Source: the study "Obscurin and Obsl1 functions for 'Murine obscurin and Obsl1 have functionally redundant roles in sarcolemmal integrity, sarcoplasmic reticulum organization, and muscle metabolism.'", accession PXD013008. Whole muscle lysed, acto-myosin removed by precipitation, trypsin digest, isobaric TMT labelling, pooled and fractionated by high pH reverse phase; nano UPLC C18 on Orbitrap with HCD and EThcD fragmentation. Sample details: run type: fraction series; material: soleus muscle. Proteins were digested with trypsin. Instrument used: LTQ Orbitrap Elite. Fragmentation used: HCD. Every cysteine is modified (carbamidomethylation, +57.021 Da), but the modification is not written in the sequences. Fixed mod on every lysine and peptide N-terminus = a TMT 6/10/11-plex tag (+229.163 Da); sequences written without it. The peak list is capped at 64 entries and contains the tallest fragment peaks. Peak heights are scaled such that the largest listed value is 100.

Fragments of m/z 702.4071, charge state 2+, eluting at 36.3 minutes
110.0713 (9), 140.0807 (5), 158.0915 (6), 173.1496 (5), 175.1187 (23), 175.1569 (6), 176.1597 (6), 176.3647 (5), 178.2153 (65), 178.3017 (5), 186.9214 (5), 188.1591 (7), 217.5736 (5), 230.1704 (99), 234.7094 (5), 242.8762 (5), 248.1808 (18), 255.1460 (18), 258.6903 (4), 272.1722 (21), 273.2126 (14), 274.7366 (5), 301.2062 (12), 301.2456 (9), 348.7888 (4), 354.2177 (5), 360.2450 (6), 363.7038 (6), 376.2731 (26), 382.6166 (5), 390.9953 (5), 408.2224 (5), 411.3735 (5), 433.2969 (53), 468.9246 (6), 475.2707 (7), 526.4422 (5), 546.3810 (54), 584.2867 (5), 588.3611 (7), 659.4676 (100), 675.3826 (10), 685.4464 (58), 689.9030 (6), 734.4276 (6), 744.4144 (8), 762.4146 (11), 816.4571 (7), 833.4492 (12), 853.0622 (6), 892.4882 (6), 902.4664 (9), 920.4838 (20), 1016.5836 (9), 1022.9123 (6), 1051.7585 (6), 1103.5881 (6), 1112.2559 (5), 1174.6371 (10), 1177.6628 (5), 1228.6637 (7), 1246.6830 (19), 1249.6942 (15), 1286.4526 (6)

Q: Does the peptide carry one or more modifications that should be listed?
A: No modification to report.

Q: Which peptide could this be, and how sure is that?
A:
  ASSLSSASLVPR [confident]

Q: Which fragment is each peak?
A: y1-NH3 = 158.0915; y1 = 175.1187; whole tag = 230.1704; y2-NH3 = 255.1460; y2 = 272.1722; a1 = 273.2126; b1 = 301.2062; y3-NH3 = 354.2177; a2 = 360.2450; b3 = 475.2707; b4 = 588.3611; b5 = 675.3826; a6 = 734.4276; b6-H2O = 744.4144; b6 = 762.4146; y8 = 816.4571; b7 = 833.4492; a8 = 892.4882; b8-H2O = 902.4664; b8 = 920.4838; y10 = 1016.5836; y11 = 1103.5881

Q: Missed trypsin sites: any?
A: No.